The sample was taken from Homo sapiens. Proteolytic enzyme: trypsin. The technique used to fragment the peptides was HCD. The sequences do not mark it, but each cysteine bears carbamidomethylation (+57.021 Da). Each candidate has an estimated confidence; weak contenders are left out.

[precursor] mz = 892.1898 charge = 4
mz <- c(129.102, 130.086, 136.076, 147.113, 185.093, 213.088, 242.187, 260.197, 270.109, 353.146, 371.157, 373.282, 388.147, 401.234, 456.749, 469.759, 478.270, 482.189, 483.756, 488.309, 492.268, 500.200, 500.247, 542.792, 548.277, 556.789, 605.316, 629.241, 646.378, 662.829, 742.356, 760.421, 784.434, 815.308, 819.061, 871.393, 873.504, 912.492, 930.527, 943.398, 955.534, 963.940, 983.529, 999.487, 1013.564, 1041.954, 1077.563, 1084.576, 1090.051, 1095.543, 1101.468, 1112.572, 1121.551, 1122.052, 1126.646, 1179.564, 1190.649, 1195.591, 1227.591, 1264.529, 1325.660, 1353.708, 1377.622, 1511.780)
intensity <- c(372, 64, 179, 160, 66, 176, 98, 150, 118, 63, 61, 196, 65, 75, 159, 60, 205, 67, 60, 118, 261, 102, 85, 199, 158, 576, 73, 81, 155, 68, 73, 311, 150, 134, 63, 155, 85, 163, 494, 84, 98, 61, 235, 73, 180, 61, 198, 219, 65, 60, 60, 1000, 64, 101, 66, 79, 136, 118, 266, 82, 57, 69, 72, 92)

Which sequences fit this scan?
LKQREEQAEPDGTEEADKSAYLM(+15.99)GLNSADLLK (99%)

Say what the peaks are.
129.102 [y(1)-H2O], 130.086 [y(1)-NH3], 136.076 [imm Y], 147.113 [y(1)], 185.093 [int(PD-CO)], 213.088 [int(PD)], 242.187 [b(2)], 260.197 [y(2)], 270.109 [int(PDG)], 371.157 [int(PDGT)], 373.282 [y(3)], 388.147 [int(NSAD)], 456.749 [b(7)++], 483.756 [b(8)-NH3++], 488.309 [y(4)], 492.268 [b(8)++], 500.200 [int(PDGTE)], 548.277 [b(9)-NH3++], 556.789 [b(9)++], 605.316 [b(10)++], 629.241 [int(PDGTEE)], 646.378 [y(6)], 662.829 [b(11)++], 760.421 [y(7)], 784.434 [b(6)], 873.504 [y(8)], 912.492 [b(7)], 930.527 [y(9)], 955.534 [a(8)], 963.940 [b(17)++], 983.529 [b(8)], 1013.564 [y(10)-CH4SO], 1077.563 [y(10)], 1084.576 [a(9)], 1095.543 [b(9)-NH3], 1112.572 [b(9)], 1121.551 [y(21)++], 1122.052 [y(21)++ M+1], 1126.646 [y(11)-CH4SO], 1190.649 [y(11)], 1195.591 [y(23)-CH4SO++], 1227.591 [y(23)++], 1353.708 [y(12)], 1511.780 [y(14)]

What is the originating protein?
Myosin-7 (MYH7, P12883), residues 366 to 397.

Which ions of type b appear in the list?
b2, b6, b7, b8, b9, b10, b11 and b17.